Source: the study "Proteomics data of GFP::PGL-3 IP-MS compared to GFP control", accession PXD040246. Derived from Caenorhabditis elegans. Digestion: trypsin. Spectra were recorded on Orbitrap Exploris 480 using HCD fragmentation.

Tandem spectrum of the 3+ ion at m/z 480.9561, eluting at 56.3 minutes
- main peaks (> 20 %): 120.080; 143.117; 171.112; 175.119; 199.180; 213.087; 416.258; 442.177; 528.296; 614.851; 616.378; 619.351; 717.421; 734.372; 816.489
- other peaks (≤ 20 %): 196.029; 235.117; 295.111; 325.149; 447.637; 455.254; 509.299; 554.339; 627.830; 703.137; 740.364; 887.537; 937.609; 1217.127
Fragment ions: 175.12 y1 +R | 416.26 y3 +LQ | 616.38 y5 +SL | 717.42 y6 +T | 816.49 y7 +V | 887.54 y8 +A | 171.11 b2 +GI | 455.25 b5 +LGN | 554.34 b6 +V | 143.12 a2
Top candidate: GILGNVAVTSLLQR [0.99]
PTMs: none | Chemical formula: C63H113N19O19 | Calculated monoisotopic mass: 1439.8460 Da | Share of listed intensity explained: 44% | Bond coverage: 8 of 13 | Protein: Monensin-resistant homolog 2 (mon-2, Q19338) | Residues: 1532-1545 | Species: Caenorhabditis elegans | Measured neutral mass: 1439.846 Da | Order not shown by the fragments: G1-I2, L3-N5, S10-L11, L12-Q13